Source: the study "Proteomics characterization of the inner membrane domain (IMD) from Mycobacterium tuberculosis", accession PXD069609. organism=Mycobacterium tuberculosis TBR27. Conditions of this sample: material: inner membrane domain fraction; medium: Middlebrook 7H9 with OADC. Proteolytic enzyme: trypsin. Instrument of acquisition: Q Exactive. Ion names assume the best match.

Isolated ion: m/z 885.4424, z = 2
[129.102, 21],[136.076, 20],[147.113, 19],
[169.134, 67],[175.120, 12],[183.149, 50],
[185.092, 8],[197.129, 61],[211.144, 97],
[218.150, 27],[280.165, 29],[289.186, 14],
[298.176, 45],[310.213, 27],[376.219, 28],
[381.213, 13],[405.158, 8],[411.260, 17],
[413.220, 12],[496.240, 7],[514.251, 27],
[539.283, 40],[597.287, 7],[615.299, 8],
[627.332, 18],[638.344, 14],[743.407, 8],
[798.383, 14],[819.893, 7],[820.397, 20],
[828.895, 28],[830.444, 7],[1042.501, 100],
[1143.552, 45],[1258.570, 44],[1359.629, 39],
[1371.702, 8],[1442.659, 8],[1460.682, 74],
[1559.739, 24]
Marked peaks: 1042.501 (y9) | 211.144 (b2) | 1460.682 (y13) | 169.134 (internal-PV-CO) | 197.129 (internal-PV) | 183.149 (a2) | 298.176 (internal-PVT) | 1143.552 (y10) | 1258.570 (y11) | 539.283 (y5) | 1359.629 (y12) | 280.165 (internal-PVT-H2O) | 376.219 (y4) | 828.895 (y15++) | 310.213 (b3) | 514.251 (internal-PVTTD) | 218.150 (y2) | 1559.739 (y14) | 129.102 (y1-H2O) | 820.397 (y15-NH3++) | 136.076 (imm Y) | 147.113 (y1) | 627.332 (b6) | 411.260 (b4) | 289.186 (y3) | 798.383 (y7) | 638.344 (y6) | 405.158 (internal-PFC(+57.02)) | 1442.659 (y13-H2O) | 615.299 (internal-PVTTDT) | 819.893 (y15-H2O++)
Peptide: IPVTTDTPFC(+57.02)VYSAAK
Probability correct: 0.99
Close rivals: -
Modifications: carbamidomethylation on C10
Theoretical neutral mass: 1768.8706 Da
Intensity explained: 93%
Bonds covered: 14 of 15
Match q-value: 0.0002
Precursor neutral mass: 1768.870 Da